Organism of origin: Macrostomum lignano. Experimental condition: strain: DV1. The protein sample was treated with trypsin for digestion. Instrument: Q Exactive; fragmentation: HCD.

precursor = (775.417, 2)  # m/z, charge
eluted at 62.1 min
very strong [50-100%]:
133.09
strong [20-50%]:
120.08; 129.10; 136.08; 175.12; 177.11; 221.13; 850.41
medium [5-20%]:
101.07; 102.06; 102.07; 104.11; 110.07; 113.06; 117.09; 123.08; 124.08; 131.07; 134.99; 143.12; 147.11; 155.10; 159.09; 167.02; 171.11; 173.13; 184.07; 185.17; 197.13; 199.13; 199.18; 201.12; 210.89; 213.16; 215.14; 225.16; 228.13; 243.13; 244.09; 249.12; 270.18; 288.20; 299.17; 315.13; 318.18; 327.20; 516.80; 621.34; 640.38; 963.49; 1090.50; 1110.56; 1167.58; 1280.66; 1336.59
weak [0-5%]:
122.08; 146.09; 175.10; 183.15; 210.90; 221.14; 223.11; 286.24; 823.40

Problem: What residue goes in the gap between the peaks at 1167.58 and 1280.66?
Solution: The two peaks differ by 113.08; this matches leucine or isoleucine (L/I), residue mass 113.08.

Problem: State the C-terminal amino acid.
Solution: Arginine, i.e. R.

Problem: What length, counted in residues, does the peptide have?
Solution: Length: 15 residues.

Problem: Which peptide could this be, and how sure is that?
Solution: LGVLGFLPFSAEGSR 0.90

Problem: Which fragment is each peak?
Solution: 850.41 y8 | 120.08 Imm-F | 175.12 y1 | 1167.58 y11 | 270.18 b3 | 963.49 y9 | 171.11 b2 | 318.18 internal-LGF | 1110.56 y10 | 102.06 Imm-E | 143.12 a2 | 1280.66 y12 | 327.20 internal-GVLG

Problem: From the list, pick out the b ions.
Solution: b2 and b3.

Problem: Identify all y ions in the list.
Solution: y1, y8, y9, y10, y11 and y12.

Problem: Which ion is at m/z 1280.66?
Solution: Peak m/z 1280.66 -> y12: the last 12 residues (LGFLPFSAEGSR), charge 1+.

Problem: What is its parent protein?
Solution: Carboxylesterase type B domain-containing protein (BOX15_Mlig018316g3, A0A267G2Z9), residues 764 to 778 (not unique: other genes encoding it, 5).